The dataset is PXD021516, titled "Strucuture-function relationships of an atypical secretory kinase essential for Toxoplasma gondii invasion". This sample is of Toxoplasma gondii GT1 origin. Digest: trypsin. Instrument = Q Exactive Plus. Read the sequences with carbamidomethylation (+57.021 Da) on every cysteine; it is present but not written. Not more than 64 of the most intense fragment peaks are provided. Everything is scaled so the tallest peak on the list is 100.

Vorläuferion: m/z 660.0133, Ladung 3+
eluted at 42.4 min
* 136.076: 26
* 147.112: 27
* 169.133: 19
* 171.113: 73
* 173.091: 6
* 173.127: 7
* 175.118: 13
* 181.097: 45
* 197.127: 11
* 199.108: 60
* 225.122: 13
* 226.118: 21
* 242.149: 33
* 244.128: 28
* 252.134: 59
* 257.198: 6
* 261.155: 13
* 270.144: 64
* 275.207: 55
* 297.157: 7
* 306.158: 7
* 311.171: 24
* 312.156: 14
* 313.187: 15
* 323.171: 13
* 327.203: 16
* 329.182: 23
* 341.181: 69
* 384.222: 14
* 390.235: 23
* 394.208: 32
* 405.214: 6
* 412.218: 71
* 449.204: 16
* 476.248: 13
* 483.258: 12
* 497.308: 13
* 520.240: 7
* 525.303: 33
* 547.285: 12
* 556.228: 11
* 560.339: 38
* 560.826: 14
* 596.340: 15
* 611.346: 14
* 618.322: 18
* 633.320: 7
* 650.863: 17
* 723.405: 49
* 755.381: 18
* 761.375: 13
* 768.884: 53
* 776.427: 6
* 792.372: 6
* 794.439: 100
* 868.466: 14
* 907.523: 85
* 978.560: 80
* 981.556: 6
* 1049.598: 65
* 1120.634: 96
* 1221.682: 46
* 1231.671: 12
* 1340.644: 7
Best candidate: IQSLPVDEDILHAASQNK
Match confidence: 99%
PTMs: none
Matched intensity: 18%
Cleavages seen: 12 of 17
Neutral mass: 1977.018 Da
Stretches of unproven order: I1-Q2, P5-V6, D7-D9, S15-Q16
Ion assignments:
  768.884 y14++
  242.149 b2
  244.128 y2-NH3
  147.112 y1
  311.171 b3-H2O
  329.182 b3
  755.381 y7
  618.322 y6
  868.466 y8
  312.156 b3-NH3
  225.122 b2-NH3
  476.248 y4
  261.155 y2
  547.285 y5
  1340.644 y12
  981.556 y9